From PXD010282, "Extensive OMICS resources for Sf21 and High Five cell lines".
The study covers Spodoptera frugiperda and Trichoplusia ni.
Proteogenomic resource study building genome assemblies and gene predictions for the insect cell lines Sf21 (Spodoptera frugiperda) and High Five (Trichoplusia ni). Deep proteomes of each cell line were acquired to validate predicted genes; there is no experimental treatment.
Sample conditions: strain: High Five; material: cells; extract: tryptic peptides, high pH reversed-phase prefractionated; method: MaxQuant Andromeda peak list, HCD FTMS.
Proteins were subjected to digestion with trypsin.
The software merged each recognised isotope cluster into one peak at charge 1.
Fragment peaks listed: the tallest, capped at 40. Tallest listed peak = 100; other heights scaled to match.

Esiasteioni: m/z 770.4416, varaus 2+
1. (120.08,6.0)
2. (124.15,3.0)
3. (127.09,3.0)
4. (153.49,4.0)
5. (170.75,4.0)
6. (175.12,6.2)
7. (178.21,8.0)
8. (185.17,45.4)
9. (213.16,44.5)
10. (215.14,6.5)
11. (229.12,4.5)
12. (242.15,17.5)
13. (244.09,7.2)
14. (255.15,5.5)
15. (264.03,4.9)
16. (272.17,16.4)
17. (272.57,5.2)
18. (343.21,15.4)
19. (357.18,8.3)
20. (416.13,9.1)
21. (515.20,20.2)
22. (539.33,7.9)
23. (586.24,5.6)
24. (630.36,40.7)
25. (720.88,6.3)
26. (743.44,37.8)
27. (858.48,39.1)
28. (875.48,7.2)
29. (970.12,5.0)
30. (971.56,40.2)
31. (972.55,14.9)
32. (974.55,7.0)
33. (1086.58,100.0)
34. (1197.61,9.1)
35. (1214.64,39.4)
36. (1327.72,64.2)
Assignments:
175.12: y1
185.17: a2
213.16: b2
229.12: internal DL
242.15: internal LQ
244.09: internal QD
255.15: y2-NH3
272.17: y2
343.21: y3
357.18: internal LQD
630.36: y6
743.44: y7
858.48: y8
971.56: y9
1086.58: y10
1197.61: y11-NH3
1214.64: y11
1327.72: y12
Proposed peptide: IVLQDLDISSLAPR
Est. probability: 99%
Could also be: n/a
Formula: C68H118N18O22
Precursor mass error: +1.2 ppm
Backbone bonds with an ion: 10 of 13
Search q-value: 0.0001
Residues whose order the peaks leave open: I1-V2, S9-L11